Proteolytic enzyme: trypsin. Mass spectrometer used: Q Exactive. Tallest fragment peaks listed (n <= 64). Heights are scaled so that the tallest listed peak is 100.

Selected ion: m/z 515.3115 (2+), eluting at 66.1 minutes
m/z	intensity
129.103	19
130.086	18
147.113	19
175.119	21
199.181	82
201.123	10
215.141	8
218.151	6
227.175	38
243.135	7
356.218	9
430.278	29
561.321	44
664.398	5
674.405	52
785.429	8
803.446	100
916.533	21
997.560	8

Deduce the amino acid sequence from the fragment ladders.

The precursor, m/z 515.3115 with charge state 2+, has neutral mass 1028.608 Da.

y ladder (C-terminus first), start = water + proton (19.018):
y1 175.119: +156.101 = R
y ion 430.278: +255.159 = a gap (could be R + V, in either order)
y ion 561.321: +131.043 = M
y ion 674.405: +113.084 = L/I
y ion 803.446: +129.041 = E
y ion 916.533: +113.087 = L/I
From the final y ion to the full peptide (MH+): 113.08 = L/I

b-ion ladder, read starting at the N-terminus, from a single proton (1.007):
b2 227.175: +226.168 = a mass that would fit L/I + L/I
b3 356.218: +129.043 = E

Putting the steps together: LLELM<gap 255.159>R. This is not a full sequence. L stands for leucine or isoleucine, which have the same mass.

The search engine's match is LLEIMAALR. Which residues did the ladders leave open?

255.159 Da is AAL, whose residues add up to 255.158.
Total: 1028.605 Da calculated, 1028.608 Da from the precursor.

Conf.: 99%
Assignments: {"175.12": "y1+", "199.18": "a2+", "215.14": "internal LE-CO", "227.18": "b2+", "243.14": "internal LE", "356.22": "b3+", "430.28": "y4+", "561.32": "y5+", "674.41": "y6+", "785.43": "y7-H2O+", "803.45": "y7+", "916.53": "y8+"}